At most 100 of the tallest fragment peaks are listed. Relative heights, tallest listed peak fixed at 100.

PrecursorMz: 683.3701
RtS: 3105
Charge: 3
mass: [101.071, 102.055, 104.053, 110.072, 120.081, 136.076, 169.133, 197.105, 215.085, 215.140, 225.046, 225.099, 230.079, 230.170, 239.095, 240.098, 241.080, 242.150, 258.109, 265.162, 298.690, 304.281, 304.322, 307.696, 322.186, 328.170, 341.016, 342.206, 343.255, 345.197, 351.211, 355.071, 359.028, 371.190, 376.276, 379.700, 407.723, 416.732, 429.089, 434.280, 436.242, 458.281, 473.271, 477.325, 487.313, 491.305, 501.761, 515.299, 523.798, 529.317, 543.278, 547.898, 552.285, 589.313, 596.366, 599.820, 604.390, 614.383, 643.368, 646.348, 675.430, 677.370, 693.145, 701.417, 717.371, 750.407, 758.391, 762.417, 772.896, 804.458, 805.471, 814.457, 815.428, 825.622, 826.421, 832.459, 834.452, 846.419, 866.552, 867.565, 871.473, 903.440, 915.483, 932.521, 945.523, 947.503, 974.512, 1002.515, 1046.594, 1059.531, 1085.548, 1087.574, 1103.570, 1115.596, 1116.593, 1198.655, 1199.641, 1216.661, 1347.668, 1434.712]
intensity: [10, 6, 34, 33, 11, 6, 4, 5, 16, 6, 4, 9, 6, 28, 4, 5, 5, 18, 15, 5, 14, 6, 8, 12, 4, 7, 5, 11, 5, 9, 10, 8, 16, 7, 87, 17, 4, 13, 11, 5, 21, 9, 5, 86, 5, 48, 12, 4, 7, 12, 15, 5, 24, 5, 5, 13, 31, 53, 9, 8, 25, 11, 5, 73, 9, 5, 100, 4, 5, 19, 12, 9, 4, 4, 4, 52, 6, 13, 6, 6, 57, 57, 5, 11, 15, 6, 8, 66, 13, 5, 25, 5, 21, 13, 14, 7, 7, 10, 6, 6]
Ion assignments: 104.053 [immonium M]; 110.072 [immonium H]; 197.105 [int. SH-CO]; 215.140 [int. TL]; 225.099 [int. SH]; 230.079 [int. ND]; 230.170 [tag ion]; 298.690 [y_3-H2O²⁺]; 307.696 [y_3²⁺]; 342.206 [y_4-H2O²⁺]; 345.197 [b_1]; 351.211 [y_4²⁺]; 376.276 [y_1]; 407.723 [y_5-H2O²⁺]; 416.732 [y_5²⁺]; 458.281 [b_2]; 473.271 [y_6²⁺]; 477.325 [y_2]; 523.798 [y_7²⁺]; 529.317 [b_3]; 589.313 [y_8²⁺]; 596.366 [y_3-H2O]; 614.383 [y_3]; 643.368 [b_4]; 677.370 [prec-H2O³⁺]; 701.417 [y_4]; 758.391 [b_5]; 814.457 [y_5-H2O]; 815.428 [y_5-NH3]; 832.459 [y_5]; 871.473 [b_6]; 1002.515 [b_7]; 1046.594 [y_7]; 1085.548 [b_8-H2O]; 1103.570 [b_8]; 1198.655 [b_9-H2O]; 1216.661 [b_9]; 1347.668 [b_10]; 1434.712 [b_11]
Match: (+229.16)-DLANDIMTLMSHTK(+229.16)
Certainty: 99%
Modified residues: a TMT 6/10/11-plex tag on the N-terminus and a TMT 6/10/11-plex tag on K14
Molecular formula: C82[13C]8H152N20[15N]2O27S2
Mass error: +1.8 ppm
Cleavages seen: 13 of 13
Taxon: Rattus norvegicus
Measured neutral mass: 2047.088 Da
Order not shown by the fragments: none

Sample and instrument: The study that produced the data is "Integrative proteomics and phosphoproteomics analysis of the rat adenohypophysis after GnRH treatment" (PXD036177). This sample is of Rattus norvegicus origin. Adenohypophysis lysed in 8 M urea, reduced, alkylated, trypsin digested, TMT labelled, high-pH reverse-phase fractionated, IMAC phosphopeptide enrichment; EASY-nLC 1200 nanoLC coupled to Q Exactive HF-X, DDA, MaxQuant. The protease here was trypsin. Frag. method: HCD.